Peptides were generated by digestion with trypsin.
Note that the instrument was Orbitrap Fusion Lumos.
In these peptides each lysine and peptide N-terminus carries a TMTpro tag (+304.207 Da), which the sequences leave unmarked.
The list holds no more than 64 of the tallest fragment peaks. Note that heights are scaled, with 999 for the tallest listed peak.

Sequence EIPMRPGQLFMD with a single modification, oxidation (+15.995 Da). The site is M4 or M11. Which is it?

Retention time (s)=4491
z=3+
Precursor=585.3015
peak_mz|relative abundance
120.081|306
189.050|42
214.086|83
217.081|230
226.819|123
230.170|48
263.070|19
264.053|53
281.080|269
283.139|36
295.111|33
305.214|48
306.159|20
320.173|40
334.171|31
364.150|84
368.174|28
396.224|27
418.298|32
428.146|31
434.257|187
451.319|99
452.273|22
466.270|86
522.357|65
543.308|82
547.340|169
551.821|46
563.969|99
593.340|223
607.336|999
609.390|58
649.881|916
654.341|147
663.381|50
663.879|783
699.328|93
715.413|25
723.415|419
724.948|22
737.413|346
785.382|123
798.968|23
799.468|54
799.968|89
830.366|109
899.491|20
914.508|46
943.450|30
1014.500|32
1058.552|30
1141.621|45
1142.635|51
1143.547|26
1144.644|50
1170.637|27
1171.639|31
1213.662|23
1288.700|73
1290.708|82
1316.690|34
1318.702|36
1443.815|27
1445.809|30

EIPMRPGQLFM[+15.9949]D, modified at M11. b8^2 at 607.336, b9^2 at 663.879 and b10^2 at 737.413: consistent with M11, not with M4.

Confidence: high
Annotation: 120.08 [imm F]; 217.08 [y2-64]; 263.07 [y2-18]; 281.08 [y2]; 283.14 [internal PGQ]; 295.11 [internal FM[+15.9949]]; 305.21 [cleaved tag]; 364.15 [y3-64]; 396.22 [internal PGQL]; 428.15 [y3]; 434.26 [b1]; 466.27 [b5^2]; 543.31 [b7^2]; 547.34 [b2]; 563.97 [precursor-64^3]; 607.34 [b8^2]; 663.88 [b9^2]; 737.41 [b10^2]; 914.51 [b5-17]; 1213.66 [b8]